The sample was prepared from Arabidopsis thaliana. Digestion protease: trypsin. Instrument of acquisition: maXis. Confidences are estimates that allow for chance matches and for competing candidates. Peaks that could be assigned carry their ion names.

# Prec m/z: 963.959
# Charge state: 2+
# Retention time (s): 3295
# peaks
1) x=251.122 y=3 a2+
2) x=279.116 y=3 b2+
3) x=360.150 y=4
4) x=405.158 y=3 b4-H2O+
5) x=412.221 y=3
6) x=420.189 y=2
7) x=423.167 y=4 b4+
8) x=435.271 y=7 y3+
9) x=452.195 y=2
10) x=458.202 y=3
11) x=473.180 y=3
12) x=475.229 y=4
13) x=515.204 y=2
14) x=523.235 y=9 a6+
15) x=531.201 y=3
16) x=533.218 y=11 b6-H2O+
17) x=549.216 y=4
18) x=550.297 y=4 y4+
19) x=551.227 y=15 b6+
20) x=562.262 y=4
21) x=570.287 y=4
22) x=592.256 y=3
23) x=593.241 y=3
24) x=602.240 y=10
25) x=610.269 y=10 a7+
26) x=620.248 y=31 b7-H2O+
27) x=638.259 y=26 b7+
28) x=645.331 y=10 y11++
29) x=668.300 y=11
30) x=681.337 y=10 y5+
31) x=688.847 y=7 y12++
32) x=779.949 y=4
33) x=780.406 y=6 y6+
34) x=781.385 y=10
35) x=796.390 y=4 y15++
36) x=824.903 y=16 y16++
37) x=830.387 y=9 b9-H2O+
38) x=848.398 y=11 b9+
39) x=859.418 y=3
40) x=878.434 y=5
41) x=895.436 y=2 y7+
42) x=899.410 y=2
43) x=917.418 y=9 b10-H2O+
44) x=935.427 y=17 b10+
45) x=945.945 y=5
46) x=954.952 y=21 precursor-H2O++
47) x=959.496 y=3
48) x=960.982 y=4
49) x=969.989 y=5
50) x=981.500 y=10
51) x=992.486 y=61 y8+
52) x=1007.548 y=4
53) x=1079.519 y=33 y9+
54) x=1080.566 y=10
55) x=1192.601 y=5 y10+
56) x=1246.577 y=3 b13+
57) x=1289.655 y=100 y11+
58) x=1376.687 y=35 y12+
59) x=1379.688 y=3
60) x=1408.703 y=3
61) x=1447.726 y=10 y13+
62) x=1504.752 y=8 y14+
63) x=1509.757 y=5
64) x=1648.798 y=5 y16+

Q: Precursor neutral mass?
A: It comes to 1925.903 Da, via (m/z − 1.00728) × 2.

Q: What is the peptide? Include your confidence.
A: FMGSGASPLSPDVMDFLR (confidence 99%)

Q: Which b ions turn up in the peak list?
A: b2, b4, b6, b7, b9, b10 and b13.

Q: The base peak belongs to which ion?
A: m/z 1289.655 corresponds to y11+, i.e. the last 11 residues (PLSPDVMDFLR), charge 1+.

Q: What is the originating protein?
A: Long chain acyl-CoA synthetase 7, peroxisomal (LACS7, Q8LKS5), residues 420 to 437; number of other genes with the same peptide: 3.